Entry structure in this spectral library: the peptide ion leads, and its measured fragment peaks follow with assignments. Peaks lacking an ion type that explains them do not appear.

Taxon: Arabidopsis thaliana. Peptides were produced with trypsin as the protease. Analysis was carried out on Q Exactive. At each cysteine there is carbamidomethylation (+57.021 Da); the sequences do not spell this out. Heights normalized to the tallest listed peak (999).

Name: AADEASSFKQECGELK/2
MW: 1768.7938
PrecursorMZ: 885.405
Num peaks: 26
129.102 966 y(1)-H2O
130.086 377 y(1)-NH3
143.082 516 b(2)
147.113 509 y(1)
187.071 263 internal AD
217.081 101 internal DE-CO
245.076 870 internal DE
258.108 999 b(3)
260.197 572 y(2)
316.114 766 internal ADE
347.100 294 internal ECG
359.155 234 a(4)
387.150 521 b(4)
446.262 180 y(4)
458.190 218 b(5)
606.290 490 y(5)
692.338 221 y(12)++
735.336 521 y(6)
845.384 258 y(7)-H2O
846.369 454 y(7)-NH3
863.390 493 y(7)
991.490 606 y(8)
1138.551 349 y(9)
1225.588 536 y(10)
1312.619 635 y(11)
1383.661 229 y(12)
Probability correct: 0.99

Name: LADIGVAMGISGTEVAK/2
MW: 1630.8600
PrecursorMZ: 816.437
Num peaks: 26
129.103 914 y(1)-H2O
130.087 197 y(1)-NH3
143.118 222 internal IG-CO
147.113 315 y(1)
157.097 98 internal GV
157.134 152 a(2)
171.113 181 internal IG
185.128 337 b(2)
201.124 430 y(2)-NH3
218.151 105 y(2)
228.135 62 internal GVA
229.118 105 internal DI
258.146 166 internal GIS
270.181 97 internal IGV
286.140 408 internal DIG
300.155 999 b(3)
317.217 95 y(3)
357.177 183 internal ADIG
385.206 131 internal DIGV
470.268 60 b(5)
604.333 117 y(6)
691.364 344 y(7)
861.466 335 y(9)
992.511 246 y(10)
1063.549 344 y(11)
1219.635 244 y(13)
Probability correct: 0.99